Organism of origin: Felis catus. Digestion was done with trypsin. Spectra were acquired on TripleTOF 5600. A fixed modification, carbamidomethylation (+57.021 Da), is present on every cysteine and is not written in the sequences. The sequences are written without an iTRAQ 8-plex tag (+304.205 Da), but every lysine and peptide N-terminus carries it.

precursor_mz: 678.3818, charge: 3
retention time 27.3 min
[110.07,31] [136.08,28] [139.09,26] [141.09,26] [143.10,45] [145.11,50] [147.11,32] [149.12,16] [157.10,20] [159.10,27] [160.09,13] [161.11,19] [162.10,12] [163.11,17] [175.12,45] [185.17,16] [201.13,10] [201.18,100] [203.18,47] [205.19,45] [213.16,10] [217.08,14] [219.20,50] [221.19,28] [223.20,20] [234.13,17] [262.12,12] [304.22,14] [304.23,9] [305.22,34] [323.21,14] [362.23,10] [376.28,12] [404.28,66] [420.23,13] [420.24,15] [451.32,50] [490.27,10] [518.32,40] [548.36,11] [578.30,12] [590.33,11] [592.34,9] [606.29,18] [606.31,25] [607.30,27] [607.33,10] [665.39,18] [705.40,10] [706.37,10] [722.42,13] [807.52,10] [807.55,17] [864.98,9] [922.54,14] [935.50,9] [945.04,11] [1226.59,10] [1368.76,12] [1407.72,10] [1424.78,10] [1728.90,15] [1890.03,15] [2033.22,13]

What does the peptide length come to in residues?
Its length is 12 residues.

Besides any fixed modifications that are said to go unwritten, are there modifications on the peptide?
No modification to report.

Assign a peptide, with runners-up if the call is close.
VNFGQNFDSLKR
Chance of being right: 0.99

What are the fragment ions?
- 175.12: y1
- 404.28: b1
- 518.32: b2
- 592.34: y7^2+
- 665.39: b3
- 705.40: b4-NH3
- 722.42: b4
- 807.52: y4
- 1226.59: b8
- 1368.76: y9

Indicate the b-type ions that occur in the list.
b1, b2, b3, b4 and b8.